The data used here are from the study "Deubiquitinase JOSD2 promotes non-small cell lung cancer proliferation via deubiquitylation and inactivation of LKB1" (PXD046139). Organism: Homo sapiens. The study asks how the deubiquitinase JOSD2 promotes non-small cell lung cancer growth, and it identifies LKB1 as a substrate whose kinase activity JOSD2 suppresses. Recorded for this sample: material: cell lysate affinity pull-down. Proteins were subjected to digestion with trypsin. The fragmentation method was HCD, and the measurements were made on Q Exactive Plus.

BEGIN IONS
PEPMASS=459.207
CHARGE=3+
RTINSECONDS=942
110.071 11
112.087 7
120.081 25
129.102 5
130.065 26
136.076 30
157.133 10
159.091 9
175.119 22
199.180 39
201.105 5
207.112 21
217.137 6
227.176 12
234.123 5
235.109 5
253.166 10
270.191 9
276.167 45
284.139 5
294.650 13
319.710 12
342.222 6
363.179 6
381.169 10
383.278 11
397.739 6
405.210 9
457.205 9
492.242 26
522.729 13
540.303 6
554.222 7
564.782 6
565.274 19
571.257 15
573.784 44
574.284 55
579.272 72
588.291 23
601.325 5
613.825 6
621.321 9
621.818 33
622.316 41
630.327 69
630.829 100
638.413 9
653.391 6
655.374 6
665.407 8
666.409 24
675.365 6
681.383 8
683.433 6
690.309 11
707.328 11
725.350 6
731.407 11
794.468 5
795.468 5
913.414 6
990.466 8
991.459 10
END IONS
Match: YAPMGMHPMGQR (90%)
Mods: none; Backbone bonds with an ion: 6 of 11; From protein: Pre-mRNA-processing factor 40 homolog A (PRPF40A, O75400); Residues: 63-74; Termini: one end was not made by the enzyme; Residues the ladder does not order: Y1-A2, G5-M6, P8-Q11
Fragment ions: immonium H 110.071, immonium R-NH3 112.087, immonium Y 136.076, y1 175.119, a2 207.112, b2 235.109, y5²⁺ 294.650, y6²⁺ 363.179, y8²⁺ 457.205, y9²⁺ 522.729, y10²⁺ 571.257, y5 588.291, y6 725.350, y8 913.414